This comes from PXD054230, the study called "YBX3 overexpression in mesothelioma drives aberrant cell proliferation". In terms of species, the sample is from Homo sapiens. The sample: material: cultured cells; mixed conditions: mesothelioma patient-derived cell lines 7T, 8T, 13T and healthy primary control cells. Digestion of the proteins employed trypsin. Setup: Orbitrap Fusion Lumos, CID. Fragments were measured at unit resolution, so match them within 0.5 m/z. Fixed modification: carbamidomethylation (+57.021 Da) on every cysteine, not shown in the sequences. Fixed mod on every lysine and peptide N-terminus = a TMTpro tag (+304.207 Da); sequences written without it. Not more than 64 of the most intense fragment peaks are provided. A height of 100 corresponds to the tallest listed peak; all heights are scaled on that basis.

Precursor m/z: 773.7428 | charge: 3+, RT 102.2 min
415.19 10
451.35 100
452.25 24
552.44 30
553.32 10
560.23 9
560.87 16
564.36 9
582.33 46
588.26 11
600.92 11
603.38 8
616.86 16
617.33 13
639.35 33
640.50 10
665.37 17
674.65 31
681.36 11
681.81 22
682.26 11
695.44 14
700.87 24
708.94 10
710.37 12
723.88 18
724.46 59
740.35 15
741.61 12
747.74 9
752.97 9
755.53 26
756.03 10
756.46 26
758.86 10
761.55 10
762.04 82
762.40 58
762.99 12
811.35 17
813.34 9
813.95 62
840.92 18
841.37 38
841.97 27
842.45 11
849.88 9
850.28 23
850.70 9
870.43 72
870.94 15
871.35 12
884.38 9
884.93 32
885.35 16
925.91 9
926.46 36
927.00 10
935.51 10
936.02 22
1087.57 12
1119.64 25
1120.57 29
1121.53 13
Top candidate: WMSPEAILEGDFSTK (confidence 90%)
PTMs: only the fixed ones
Calculated mass: 2318.2114 Da
Error: -2.1 ppm
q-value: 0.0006
Peak identities:
451.35	y1
552.44	y2
639.35	y3
1087.57	y7
600.92	y8++
935.51	b5
1119.64	b7
616.86	b8++
841.37	b12++
884.93	b13++
681.36	a3 or b9++
452.25	y1 isotope
553.32	y2 isotope
640.50	y3 isotope